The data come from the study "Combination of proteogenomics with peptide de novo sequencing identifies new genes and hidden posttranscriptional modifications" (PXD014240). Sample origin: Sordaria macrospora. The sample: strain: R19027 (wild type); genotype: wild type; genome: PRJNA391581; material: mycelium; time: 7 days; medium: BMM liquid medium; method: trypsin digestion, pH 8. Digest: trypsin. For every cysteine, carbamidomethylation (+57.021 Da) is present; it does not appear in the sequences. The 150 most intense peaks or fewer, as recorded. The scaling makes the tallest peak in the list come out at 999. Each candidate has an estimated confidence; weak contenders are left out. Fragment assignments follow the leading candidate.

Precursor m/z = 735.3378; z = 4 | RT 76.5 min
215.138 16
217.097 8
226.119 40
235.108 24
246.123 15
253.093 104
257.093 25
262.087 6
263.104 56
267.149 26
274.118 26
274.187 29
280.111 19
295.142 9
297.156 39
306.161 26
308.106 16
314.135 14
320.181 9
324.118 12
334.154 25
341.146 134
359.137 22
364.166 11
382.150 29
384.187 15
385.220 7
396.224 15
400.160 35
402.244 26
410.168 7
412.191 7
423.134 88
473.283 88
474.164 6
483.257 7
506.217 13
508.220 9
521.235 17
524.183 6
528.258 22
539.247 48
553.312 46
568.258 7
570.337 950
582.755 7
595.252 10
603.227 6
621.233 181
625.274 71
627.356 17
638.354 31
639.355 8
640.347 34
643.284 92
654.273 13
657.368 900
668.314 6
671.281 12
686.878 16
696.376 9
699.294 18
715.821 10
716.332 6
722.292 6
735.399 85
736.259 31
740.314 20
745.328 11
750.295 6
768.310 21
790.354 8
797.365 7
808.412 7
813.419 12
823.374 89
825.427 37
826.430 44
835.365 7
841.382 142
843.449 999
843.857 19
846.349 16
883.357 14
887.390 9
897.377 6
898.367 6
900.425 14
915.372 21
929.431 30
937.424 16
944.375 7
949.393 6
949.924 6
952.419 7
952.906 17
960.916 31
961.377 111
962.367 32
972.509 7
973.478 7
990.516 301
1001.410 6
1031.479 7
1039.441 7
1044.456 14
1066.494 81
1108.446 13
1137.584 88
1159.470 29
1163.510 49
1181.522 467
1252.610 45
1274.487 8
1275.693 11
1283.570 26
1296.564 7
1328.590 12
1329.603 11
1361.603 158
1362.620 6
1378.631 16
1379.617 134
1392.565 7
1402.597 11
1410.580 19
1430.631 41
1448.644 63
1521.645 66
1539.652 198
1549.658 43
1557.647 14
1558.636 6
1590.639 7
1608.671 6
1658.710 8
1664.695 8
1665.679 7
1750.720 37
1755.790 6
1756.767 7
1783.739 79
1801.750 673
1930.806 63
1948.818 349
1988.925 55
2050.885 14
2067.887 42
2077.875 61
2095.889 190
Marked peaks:
m/z 274.187: y2+
m/z 402.244: y3+
m/z 473.283: y4+
m/z 570.337: y5+
m/z 657.368: y6+
m/z 843.449: y7+
m/z 990.516: y8+
m/z 1137.584: y9+
m/z 1252.610: y10+
m/z 253.093: b2+
m/z 400.160: b3+
m/z 528.258: b4+
m/z 643.284: b5+
m/z 841.382: b7+
m/z 1066.494: b9+
m/z 1181.522: b10+
m/z 1379.617: b12+
m/z 1539.652: b13+
m/z 843.857: b14++
m/z 1801.750: b15+
m/z 1948.818: b16+
m/z 2095.889: b17+
m/z 699.294: b17+++
m/z 385.220: y3-NH3+
m/z 553.312: y5-NH3+
m/z 640.347: y6-NH3+
m/z 320.181: y6-H2O++
m/z 972.509: y8-H2O+
m/z 382.150: b3-H2O+
m/z 625.274: b5-H2O+
m/z 823.374: b7-H2O+
m/z 412.191: b7-H2O++
m/z 1163.510: b10-H2O+
m/z 582.755: b10-NH3++
m/z 1361.603: b12-H2O+
m/z 1521.645: b13-H2O+
m/z 1783.739: b15-H2O+
m/z 1930.806: b16-H2O+
m/z 2077.875: b17-H2O+
m/z 1039.441: b17-H2O++
m/z 2067.887: a17+
m/z 226.119: int PQ
m/z 235.108: int DF-CO
m/z 246.123: int WS-CO
m/z 262.087: int TC
m/z 263.104: int DF
m/z 267.149: int FF-CO
m/z 274.118: int WS
m/z 280.111: int CF-CO
m/z 295.142: int FF
m/z 297.156: int PAQ
m/z 306.161: int FW-CO
m/z 308.106: int CF
m/z 314.135: int DPT
m/z 334.154: int FW
m/z 341.146: int PQD
m/z 359.137: int PTC
m/z 384.187: int SPAQ
m/z 396.224: int PAQV
m/z 410.168: int FDF
m/z 423.134: int CFD
m/z 474.164: int DPTC
m/z 524.183: int TCFD
m/z 539.247: int PTPQD
m/z 568.258: int FFWS
m/z 621.233: int PTCFD
Sequences that fit:
1. HDFKDPTPQDPTCFDFFWSPAQVR, 0.99
Mods: only the fixed ones | Precursor error: +1.4 ppm | Share of listed intensity explained: 84% | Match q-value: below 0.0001 | Stretches of unproven order: H1-D2, P6-T7, P8-Q9, P11-T12, V23-R24